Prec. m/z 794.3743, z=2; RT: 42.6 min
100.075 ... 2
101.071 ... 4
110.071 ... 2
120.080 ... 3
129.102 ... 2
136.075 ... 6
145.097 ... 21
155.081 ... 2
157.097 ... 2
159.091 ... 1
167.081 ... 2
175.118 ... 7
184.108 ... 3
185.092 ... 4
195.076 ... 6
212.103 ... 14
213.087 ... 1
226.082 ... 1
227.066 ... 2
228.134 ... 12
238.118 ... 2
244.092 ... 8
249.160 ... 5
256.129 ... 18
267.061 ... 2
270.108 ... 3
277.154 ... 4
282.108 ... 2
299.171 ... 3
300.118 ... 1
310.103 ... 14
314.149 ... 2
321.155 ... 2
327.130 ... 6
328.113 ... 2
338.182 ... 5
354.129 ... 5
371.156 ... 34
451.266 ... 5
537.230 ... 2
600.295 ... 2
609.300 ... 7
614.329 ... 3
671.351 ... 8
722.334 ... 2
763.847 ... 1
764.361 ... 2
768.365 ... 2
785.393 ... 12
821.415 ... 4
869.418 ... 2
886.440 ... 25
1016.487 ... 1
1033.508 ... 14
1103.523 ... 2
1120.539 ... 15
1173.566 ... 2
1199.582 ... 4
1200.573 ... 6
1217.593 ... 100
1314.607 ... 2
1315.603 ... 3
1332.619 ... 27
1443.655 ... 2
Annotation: 175.118 [y(1)], 338.182 [y(2)], 451.266 [y(3)], 614.329 [y(4)], 671.351 [y(5)], 785.393 [y(6)], 886.440 [y(7)], 1033.508 [y(8)], 1120.539 [y(9)], 1217.593 [y(10)], 609.300 [y(10)(2+)], 1332.619 [y(11)], 256.129 [b(2)], 371.156 [b(3)], 321.155 [y(2)-NH3], 768.365 [y(6)-NH3], 869.418 [y(7)-NH3], 1016.487 [y(8)-NH3], 1103.523 [y(9)-NH3], 1199.582 [y(10)-H2O], 1200.573 [y(10)-NH3], 600.295 [y(10)-H2O(2+)], 1314.607 [y(11)-H2O], 1315.603 [y(11)-NH3], 1443.655 [y(12)-NH3], 722.334 [y(12)-NH3(2+)], 238.118 [b(2)-H2O], 354.129 [b(3)-NH3], 537.230 [b(5)-H2O], 100.075 [a(1)], 228.134 [a(2)], 157.097 [int PS-CO], 167.081 [int PS-H2O], 185.092 [int PS], 213.087 [int DP], 244.092 [int QD], 249.160 [int YI-CO], 277.154 [int YI], 282.108 [int DPS-H2O], 300.118 [int DPS], 101.071 [immonium Q], 120.080 [immonium F], 136.075 [immonium Y]
Interpretation: [Delta:H(2)C(2)]-TQDPSFTNGYIYR (0.80) or none of these (0.20)
Neutral mass: 1586.734 Da

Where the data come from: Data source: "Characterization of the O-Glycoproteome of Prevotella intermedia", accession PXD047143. The sample was taken from Prevotella intermedia ATCC 25611 = DSM 20706. Sample conditions: strain: ATCC 25611. The peptides result from digestion with trypsin. Measured on Orbitrap Fusion Lumos.